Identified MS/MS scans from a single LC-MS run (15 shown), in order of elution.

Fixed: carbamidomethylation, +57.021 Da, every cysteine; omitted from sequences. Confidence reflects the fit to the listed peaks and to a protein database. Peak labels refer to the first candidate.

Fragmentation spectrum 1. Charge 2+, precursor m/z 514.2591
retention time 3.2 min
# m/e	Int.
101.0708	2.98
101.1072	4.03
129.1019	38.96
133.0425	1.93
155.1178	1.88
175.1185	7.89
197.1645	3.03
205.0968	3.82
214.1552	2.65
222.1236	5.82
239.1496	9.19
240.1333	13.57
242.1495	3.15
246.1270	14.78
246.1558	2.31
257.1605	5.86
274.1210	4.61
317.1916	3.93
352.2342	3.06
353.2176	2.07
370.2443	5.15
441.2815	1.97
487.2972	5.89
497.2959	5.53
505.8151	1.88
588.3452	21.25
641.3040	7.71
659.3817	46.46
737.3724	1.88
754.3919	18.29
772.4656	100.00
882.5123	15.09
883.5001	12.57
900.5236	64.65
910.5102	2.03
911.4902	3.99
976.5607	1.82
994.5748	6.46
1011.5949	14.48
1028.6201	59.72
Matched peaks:
175.1185	y1 +R
641.3040	y5
754.3919	y6 +I
274.1210	b2 +CI
737.3724	y6-NH3
133.0425	a1
246.1270	a2
Proposed sequence: CIINNTHR (90%)

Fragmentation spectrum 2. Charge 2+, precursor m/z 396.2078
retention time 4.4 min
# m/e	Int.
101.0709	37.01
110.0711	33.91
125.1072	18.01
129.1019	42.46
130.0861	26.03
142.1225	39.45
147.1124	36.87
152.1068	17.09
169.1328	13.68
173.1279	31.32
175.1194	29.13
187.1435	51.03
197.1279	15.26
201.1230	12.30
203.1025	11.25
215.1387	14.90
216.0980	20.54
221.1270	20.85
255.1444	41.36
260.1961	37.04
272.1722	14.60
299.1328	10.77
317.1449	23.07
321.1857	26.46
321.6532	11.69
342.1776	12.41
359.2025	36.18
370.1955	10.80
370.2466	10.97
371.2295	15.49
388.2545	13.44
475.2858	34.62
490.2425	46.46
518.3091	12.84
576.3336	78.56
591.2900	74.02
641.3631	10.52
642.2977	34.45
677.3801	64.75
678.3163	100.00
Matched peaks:
175.1194	y1 +R
272.1722	y2 +P
359.2025	y3 +S
490.2425	y4 +M
591.2900	y5 +T
678.3163	y6 +S
201.1230	b2 +LS
255.1444	y2-NH3
342.1776	y3-NH3
173.1279	a2
Proposed sequence: LSTMSPR (99%)
Probably mixed in: LTTSQLK (2+), giving y1 147.1124, b2 215.1387, y2 260.1961, y3 388.2545, y4 475.2858, y5 576.3336, y6 677.3801

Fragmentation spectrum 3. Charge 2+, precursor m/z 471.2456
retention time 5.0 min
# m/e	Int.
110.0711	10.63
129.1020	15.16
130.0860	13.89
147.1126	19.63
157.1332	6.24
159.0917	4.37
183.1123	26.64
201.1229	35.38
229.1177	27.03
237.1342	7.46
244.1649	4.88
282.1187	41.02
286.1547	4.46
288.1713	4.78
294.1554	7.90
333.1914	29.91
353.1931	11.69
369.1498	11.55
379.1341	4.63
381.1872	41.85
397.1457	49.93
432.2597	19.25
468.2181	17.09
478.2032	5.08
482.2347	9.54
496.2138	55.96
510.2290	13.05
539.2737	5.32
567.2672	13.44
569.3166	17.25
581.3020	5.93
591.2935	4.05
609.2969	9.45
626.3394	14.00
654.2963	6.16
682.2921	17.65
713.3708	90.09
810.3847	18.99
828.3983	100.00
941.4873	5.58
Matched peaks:
147.1126	y1 +K
333.1914	y2 +W
432.2597	y3 +V
569.3166	y4 +H
626.3394	y5 +G
713.3708	y6 +S
828.3983	y7 +D
229.1177	b2 +LD
510.2290	b5 +SGH
609.2969	b6 +V
129.1020	y1-H2O
130.0860	y1-NH3
810.3847	y7-H2O
201.1229	a2
482.2347	a5
581.3020	a6
941.4873	parent
237.1342	HV internal
282.1187	SGH internal
286.1547	VW internal
294.1554	GHV internal
381.1872	SGHV internal
397.1457	DSGH internal
110.0711	H immonium
159.0917	W immonium
Proposed sequence: LDSGHVWK (99%)

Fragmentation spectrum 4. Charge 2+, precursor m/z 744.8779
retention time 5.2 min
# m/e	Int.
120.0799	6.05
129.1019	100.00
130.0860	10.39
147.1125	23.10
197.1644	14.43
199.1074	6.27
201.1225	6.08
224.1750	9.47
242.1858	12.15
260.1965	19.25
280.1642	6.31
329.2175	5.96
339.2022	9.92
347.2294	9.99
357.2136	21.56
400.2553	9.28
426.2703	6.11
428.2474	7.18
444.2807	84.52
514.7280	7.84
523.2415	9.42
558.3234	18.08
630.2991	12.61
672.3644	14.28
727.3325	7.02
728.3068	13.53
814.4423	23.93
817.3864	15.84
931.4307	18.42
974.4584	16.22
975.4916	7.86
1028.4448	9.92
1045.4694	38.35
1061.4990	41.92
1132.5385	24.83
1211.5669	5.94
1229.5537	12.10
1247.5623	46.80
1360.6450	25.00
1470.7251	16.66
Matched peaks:
147.1125	y1 +K
260.1965	y2 +L
347.2294	y3 +S
444.2807	y4 +P
558.3234	y5 +N
672.3644	y6 +N
814.4423	y8 +AA
974.4584	y9 +C
1061.4990	y10 +S
1132.5385	y11 +A
1247.5623	y12 +D
1360.6450	y13 +L
242.1858	b2 +KL
357.2136	b3 +D
428.2474	b4 +A
817.3864	b8
931.4307	b9 +N
1045.4694	b10 +N
523.2415	b10++
1229.5537	b12 +PS
129.1019	y1-H2O
130.0860	y1-NH3
426.2703	y4-H2O
224.1750	b2-H2O
339.2022	b3-H2O
1028.4448	b10-NH3
514.7280	b10-NH3++
329.2175	a3
400.2553	a4
201.1225	SL internal
Proposed sequence: KLDASCAANNPSLK (99%)

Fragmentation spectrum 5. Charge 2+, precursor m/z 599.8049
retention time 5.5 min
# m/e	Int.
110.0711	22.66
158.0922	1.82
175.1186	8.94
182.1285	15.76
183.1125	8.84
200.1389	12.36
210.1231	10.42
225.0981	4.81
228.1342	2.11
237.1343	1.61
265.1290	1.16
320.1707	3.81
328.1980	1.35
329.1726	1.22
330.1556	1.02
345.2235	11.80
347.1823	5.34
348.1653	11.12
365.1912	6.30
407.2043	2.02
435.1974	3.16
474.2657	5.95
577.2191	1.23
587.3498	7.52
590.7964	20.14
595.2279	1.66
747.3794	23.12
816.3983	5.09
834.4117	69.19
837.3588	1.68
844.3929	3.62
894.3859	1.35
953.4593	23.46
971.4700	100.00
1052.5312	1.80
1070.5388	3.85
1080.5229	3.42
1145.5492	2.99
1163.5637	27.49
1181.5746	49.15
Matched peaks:
175.1186	y1 +R
345.2235	y3 +GL
474.2657	y4 +E
587.3498	y5 +L
747.3794	y6 +C
834.4117	y7 +S
971.4700	y8 +H
1070.5388	y9 +V
228.1342	b2 +QV
365.1912	b3 +H
158.0922	y1-NH3
328.1980	y3-NH3
816.3983	y7-H2O
953.4593	y8-H2O
1052.5312	y9-H2O
210.1231	b2-H2O
347.1823	b3-H2O
348.1653	b3-NH3
435.1974	b4-NH3
595.2279	b5-NH3
837.3588	b7-NH3
200.1389	a2
590.7964	parent-H2O++
225.0981	HS internal
237.1343	VH internal
110.0711	H immonium
Proposed sequence: QVHSCLEGLR (99%)

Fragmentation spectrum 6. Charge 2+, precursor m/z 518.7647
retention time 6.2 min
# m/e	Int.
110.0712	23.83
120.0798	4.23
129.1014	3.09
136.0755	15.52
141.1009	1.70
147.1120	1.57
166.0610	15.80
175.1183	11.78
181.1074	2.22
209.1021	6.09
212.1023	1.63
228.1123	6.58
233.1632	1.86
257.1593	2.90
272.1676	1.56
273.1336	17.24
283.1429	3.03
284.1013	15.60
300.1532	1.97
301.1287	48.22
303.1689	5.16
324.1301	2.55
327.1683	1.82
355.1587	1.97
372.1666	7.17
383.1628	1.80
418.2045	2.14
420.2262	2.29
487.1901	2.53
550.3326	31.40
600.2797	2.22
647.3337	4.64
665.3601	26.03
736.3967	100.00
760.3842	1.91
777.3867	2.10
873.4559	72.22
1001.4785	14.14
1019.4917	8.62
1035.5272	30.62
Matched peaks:
175.1183	y1 +R
550.3326	y4 +LYV
665.3601	y5 +D
736.3967	y6 +A
873.4559	y7 +H
301.1287	b2 +YH
372.1666	b3 +A
487.1901	b4 +D
600.2797	b5 +L
257.1593	y2-NH3
420.2262	y3-NH3
273.1336	a2
181.1074	HA-CO internal
209.1021	HA internal
300.1532	ADL internal
324.1301	HAD internal
110.0712	H immonium
136.0755	Y immonium
Proposed sequence: YHADLYVR (99%)

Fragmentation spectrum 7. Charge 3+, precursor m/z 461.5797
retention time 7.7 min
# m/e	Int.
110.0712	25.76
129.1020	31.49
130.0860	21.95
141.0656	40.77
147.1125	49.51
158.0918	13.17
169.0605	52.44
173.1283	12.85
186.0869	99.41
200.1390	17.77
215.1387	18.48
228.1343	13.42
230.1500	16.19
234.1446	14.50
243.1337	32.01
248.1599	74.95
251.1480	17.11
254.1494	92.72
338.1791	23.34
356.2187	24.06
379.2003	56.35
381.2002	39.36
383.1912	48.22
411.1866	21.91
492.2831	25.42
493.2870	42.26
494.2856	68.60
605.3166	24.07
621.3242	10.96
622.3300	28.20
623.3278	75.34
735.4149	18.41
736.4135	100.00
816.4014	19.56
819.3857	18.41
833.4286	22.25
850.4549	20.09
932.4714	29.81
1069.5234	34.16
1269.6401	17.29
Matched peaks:
147.1125	y1 +K
819.3857	y7
932.4714	y8 +L
1069.5234	y9 +H
1269.6401	y11 +SL
129.1020	y1-H2O
130.0860	y1-NH3
173.1283	a2
110.0712	H immonium
Proposed sequence: LSLHLQDQDSVK (90%)

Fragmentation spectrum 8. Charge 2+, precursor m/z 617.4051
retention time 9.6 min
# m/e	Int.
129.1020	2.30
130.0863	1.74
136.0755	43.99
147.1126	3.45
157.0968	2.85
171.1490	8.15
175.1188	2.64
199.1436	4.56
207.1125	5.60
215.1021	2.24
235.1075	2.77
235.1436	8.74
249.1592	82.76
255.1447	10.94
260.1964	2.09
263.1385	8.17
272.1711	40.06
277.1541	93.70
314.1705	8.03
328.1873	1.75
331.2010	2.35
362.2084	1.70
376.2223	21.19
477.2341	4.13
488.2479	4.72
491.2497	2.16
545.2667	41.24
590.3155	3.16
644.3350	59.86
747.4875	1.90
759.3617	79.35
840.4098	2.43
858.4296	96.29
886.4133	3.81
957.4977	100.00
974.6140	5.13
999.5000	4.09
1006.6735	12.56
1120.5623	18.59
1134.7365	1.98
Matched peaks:
147.1126	y1 +K
260.1964	y2 +I
1006.6735	y9
1134.7365	y11 +GA
157.0968	b2 +VG
974.6140	b10
130.0863	y1-NH3
129.1020	a2
Proposed sequence: VGAPALRPLVIK (90%)

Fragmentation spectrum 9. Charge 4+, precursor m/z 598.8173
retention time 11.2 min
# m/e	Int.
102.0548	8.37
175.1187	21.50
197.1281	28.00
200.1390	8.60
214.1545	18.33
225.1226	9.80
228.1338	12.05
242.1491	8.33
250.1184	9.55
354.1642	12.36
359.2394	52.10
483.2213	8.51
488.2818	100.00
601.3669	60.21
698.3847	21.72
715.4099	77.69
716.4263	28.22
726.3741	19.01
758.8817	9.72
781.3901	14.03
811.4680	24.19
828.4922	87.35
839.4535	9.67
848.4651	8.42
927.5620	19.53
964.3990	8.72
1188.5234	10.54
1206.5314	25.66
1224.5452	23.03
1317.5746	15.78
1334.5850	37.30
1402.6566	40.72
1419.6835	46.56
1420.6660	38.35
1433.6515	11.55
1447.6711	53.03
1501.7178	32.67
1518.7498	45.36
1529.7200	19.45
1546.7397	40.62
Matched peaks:
175.1187	y1 +R
359.2394	y3 +AL
488.2818	y4 +E
601.3669	y5 +I
715.4099	y6 +N
828.4922	y7 +L
927.5620	y8 +V
242.1491	b2 +QL
1224.5452	b10
698.3847	y6-NH3
811.4680	y7-NH3
225.1226	b2-NH3
354.1642	b3-NH3
964.3990	b8-NH3
1206.5314	b10-H2O
1334.5850	b11-H2O
1447.6711	b12-H2O
1546.7397	b13-H2O
214.1545	a2
200.1390	LN-CO internal
228.1338	LN internal
102.0548	E immonium
Proposed sequence: QLEETQHDKDQLVLNIEALR (90%)

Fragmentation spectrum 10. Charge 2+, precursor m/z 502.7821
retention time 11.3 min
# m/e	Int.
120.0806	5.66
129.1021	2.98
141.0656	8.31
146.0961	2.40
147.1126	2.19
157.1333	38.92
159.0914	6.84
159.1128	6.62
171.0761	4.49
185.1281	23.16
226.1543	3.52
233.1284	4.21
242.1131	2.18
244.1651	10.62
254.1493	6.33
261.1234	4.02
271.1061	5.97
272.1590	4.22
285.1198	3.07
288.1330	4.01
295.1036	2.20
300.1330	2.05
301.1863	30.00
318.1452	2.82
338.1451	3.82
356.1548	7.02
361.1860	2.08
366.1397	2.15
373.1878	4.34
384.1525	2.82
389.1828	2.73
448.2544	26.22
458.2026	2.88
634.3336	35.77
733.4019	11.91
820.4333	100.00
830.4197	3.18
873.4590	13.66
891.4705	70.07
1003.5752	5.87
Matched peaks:
147.1126	y1 +K
244.1651	y2 +P
301.1863	y3 +G
448.2544	y4 +F
634.3336	y5 +W
733.4019	y6 +V
820.4333	y7 +S
891.4705	y8 +A
185.1281	b2 +IA
272.1590	b3 +S
129.1021	y1-H2O
226.1543	y2-H2O
873.4590	y8-H2O
254.1493	b3-H2O
157.1333	a2
373.1878	SVW internal
120.0806	F immonium
159.0914	W immonium
Proposed sequence: IASVWFGPK (99%)

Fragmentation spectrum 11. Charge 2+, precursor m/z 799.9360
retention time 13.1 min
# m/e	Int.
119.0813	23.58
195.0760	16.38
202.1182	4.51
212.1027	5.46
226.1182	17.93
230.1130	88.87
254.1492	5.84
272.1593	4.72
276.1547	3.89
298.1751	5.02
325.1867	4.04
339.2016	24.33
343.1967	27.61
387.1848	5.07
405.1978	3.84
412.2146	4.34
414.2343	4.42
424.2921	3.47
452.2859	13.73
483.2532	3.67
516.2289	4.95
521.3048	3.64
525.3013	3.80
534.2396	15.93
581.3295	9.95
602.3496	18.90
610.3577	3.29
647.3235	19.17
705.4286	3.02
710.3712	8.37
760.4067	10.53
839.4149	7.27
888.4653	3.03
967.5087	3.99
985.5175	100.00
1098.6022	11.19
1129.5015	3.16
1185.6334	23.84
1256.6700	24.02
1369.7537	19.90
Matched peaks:
276.1547	y2 +EK
405.1978	y3 +E
534.2396	y4 +E
647.3235	y5 +I
760.4067	y6 +I
888.4653	y7 +Q
985.5175	y8 +P
1098.6022	y9 +L
1185.6334	y10 +S
1256.6700	y11 +A
1369.7537	y12 +L
230.1130	b2 +TQ
343.1967	b3 +L
414.2343	b4 +A
387.1848	y3-H2O
516.2289	y4-H2O
967.5087	y8-H2O
212.1027	b2-H2O
325.1867	b3-H2O
483.2532	b5-H2O
202.1182	a2
226.1182	PQ internal
254.1492	LAS-H2O internal
272.1593	LAS internal
298.1751	SLP internal
339.2016	LPQ internal
452.2859	LPQI internal
581.3295	PQIIE internal
710.3712	PQIIEE internal
Proposed sequence: TQLASLPQIIEEEK (99%)

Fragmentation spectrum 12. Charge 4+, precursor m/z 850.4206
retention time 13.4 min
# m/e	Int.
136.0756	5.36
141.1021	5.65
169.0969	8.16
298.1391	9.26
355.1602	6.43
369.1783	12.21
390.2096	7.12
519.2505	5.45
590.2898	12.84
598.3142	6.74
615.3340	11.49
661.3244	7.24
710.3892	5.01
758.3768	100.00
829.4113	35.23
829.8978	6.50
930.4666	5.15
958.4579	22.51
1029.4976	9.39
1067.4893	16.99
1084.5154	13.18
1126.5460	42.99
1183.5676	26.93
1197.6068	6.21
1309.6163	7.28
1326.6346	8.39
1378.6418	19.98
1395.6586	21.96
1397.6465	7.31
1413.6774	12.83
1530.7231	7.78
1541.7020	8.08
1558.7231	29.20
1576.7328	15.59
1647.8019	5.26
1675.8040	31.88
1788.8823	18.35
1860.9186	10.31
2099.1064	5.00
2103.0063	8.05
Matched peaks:
390.2096	y4
519.2505	y5 +E
590.2898	y6 +A
661.3244	y7 +A
758.3768	y8 +P
829.4113	y9 +A
958.4579	y10 +E
1029.4976	y11 +A
1126.5460	y12 +P
1183.5676	y13 +G
615.3340	b5
1084.5154	b9
1197.6068	b10 +I
1326.6346	b11 +E
1413.6774	b12 +S
1576.7328	b13 +Y
1675.8040	b14 +V
1788.8823	b15 +L
930.4666	b16++ +A
2103.0063	b19 +ADG
598.3142	b5-NH3
1067.4893	b9-NH3
1309.6163	b11-NH3
1395.6586	b12-H2O
1558.7231	b13-H2O
829.8978	b14-NH3++
1647.8019	a14
141.1021	PA-CO internal
169.0969	PA internal
298.1391	PAE internal
355.1602	PEQ internal
369.1783	PAEA internal
136.0756	Y immonium
Proposed sequence: QHLHVPEQDIESYVLAADGLGPAEAPAAEASGR (98%)

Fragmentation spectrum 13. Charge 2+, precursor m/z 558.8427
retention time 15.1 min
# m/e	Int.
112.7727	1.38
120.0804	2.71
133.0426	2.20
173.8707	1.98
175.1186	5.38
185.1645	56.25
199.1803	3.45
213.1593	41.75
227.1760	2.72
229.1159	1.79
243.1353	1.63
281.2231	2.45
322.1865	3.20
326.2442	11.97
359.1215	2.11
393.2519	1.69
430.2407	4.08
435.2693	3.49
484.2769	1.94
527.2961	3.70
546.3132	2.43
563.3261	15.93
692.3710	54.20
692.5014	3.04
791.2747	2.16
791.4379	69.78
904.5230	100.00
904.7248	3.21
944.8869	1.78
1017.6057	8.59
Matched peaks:
175.1186	y1 +R
322.1865	y2 +F
435.2693	y3 +L
563.3261	y4 +Q
692.3710	y5 +E
791.4379	y6 +V
904.5230	y7 +L
1017.6057	y8 +L
213.1593	b2 +VL
326.2442	b3 +L
185.1645	a2
199.1803	LL-CO internal
227.1760	LL internal
229.1159	VE internal
120.0804	F immonium
Proposed sequence: VLLVEQLFR (99%)

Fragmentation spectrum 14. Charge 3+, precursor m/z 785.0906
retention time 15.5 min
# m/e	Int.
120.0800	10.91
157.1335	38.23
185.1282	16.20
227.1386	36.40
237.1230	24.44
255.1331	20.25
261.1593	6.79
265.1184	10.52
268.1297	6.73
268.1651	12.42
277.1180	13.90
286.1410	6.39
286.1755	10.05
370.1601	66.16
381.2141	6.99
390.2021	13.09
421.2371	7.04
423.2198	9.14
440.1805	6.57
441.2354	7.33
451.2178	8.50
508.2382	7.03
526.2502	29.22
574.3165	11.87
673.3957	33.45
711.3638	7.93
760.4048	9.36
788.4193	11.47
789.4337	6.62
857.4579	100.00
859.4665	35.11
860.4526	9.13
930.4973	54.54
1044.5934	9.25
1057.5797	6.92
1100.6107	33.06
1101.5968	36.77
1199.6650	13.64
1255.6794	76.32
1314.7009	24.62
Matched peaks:
760.4048	y6
857.4579	y7 +P
1057.5797	y9 +SL
1255.6794	y11 +PT
185.1282	b2 +AI
286.1755	b3 +T
268.1651	b3-H2O
157.1335	a2
268.1297	PTS-H2O internal
286.1410	PTS internal
390.2021	FEI internal
440.1805	YFE internal
120.0800	F immonium
Proposed sequence: AITYFEIFLPTSLPPELHHK (90%)

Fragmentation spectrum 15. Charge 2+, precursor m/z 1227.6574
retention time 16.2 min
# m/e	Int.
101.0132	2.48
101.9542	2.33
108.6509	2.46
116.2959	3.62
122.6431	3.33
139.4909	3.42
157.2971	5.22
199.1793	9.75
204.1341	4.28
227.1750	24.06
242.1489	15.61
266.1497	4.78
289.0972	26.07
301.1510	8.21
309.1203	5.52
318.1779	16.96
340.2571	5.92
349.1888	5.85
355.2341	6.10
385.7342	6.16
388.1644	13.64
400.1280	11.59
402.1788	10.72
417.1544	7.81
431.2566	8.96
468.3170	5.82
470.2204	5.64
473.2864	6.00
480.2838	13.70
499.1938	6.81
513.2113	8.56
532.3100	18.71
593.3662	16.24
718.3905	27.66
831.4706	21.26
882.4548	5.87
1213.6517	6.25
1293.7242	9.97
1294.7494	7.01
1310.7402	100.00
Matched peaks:
204.1341	y2 +GK
318.1779	y3 +N
431.2566	y4 +L
532.3100	y5 +T
718.3905	y6 +W
831.4706	y7 +I
1310.7402	y12
227.1750	b2 +LL
340.2571	b3 +L
468.3170	b4 +Q
301.1510	y3-NH3
1293.7242	y12-NH3
199.1793	a2
242.1489	LQ internal
266.1497	PPA internal
289.0972	QC internal
355.2341	LLQ internal
388.1644	CQV internal
402.1788	LQC internal
417.1544	QCQ internal
480.2838	PPATI internal
593.3662	PPATII internal
Proposed sequence: LLLQCQVSSDPPATIIWTLNGK (90%)

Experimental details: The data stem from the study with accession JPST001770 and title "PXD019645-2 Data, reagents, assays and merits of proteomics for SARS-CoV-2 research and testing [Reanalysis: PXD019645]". The proteins were cleaved with trypsin. The instrument in this experiment was Orbitrap Fusion Lumos.